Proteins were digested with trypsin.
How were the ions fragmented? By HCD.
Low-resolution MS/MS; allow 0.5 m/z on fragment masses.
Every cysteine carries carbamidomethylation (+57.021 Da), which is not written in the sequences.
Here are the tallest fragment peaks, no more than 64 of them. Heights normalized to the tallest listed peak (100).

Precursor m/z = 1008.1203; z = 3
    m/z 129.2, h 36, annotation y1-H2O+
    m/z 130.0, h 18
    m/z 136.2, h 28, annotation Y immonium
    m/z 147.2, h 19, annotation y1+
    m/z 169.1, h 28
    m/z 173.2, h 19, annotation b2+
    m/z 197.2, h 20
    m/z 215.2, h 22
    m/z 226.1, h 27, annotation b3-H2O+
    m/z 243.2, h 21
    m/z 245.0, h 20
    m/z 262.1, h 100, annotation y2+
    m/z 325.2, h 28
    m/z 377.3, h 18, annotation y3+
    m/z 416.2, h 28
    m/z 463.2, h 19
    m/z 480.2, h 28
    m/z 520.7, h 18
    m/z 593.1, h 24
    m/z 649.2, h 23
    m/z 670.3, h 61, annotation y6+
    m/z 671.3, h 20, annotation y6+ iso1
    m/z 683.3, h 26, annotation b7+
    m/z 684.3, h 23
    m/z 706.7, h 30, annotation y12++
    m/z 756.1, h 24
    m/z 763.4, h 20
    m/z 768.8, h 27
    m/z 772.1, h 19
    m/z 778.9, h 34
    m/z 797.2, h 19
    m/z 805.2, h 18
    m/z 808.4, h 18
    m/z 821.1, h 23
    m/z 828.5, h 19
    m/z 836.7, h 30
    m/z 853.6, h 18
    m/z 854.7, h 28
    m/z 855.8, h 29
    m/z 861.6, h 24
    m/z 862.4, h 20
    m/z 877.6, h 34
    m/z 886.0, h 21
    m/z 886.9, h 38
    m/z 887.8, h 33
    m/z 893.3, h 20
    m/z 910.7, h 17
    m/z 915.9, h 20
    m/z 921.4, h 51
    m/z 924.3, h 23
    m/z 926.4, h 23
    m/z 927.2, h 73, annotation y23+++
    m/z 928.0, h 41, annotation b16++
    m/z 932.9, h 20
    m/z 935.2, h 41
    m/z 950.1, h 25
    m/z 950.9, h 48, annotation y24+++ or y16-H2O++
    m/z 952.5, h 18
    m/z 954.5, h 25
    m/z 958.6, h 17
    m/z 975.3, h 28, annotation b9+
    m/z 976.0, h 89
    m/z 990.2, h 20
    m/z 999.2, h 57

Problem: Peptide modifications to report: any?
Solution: Nope.

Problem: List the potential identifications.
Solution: ATAPVKDEYEFDEDDEQDRVPPVDDK (prob. 99%)

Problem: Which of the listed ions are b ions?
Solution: b2, b7, b9 and b16.